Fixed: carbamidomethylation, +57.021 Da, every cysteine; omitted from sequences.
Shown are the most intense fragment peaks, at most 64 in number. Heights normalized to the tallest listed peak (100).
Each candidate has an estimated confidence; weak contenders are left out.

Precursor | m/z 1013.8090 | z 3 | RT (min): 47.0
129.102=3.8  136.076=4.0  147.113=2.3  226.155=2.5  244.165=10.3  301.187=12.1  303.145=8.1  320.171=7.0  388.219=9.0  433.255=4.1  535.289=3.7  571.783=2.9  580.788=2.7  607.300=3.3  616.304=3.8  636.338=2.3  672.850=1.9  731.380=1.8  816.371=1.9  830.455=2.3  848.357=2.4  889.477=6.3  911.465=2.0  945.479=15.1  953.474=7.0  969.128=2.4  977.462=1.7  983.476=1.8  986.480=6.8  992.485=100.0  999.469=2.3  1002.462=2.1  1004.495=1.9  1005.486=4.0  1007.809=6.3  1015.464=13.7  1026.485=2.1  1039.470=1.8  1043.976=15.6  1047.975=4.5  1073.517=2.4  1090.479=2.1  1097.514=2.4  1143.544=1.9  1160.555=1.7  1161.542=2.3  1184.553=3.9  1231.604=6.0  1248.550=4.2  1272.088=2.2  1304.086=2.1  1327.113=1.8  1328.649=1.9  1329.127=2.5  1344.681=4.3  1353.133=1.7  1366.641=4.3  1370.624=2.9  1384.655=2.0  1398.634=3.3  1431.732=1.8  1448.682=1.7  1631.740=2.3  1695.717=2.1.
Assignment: YRLPSNVDQSALSCSLSADGM[Oxidation]LTFSGPK and a sodium ion in place of a proton (+21.982 Da), position not fixed by the fragments
How sure: 90%
Other possibilities: -
Organism: Bos taurus
Precursor neutral mass: 3038.405 Da
Matched peaks: 129.102 y1-H2O, 136.076 imm. Y, 147.113 y1, 226.155 y2-H2O, 244.165 y2, 301.187 y3, 303.145 b2-NH3, 320.171 b2, 388.219 y4, 433.255 b3, 535.289 y5, 571.783 b10-H2O(2+), 580.788 b10(2+), 607.300 b11-H2O(2+), 616.304 b11(2+), 636.338 y6, 672.850 b12(2+), 731.380 b6, 816.371 y16-CH4SO(2+), 830.455 b7, 848.357 y16(2+), 889.477 y9-CH4SO, 945.479 b8, 953.474 y9, 1007.809 precursor-H2O(3+), 1026.485 y10-CH4SO, 1039.470 y20-NH3(2+), 1043.976 b19(2+), 1047.975 y20(2+), 1090.479 y10, 1143.544 b10-NH3, 1160.555 b10, 1184.553 y12-CH4SO, 1231.604 b11, 1248.550 y12, 1272.088 y25-CH4SO(2+), 1304.086 y25(2+), 1344.681 b12, 1398.634 b26(2+), 1431.732 b13, 1448.682 y14, 1631.740 y16-CH4SO, 1695.717 y16

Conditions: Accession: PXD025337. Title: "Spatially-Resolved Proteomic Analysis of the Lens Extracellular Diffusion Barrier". The sample was taken from Bos taurus. Experimental condition: material: lens cortex (laser capture microdissected). Proteins were cut into peptides with trypsin. Run on Q Exactive Plus, fragmented with HCD.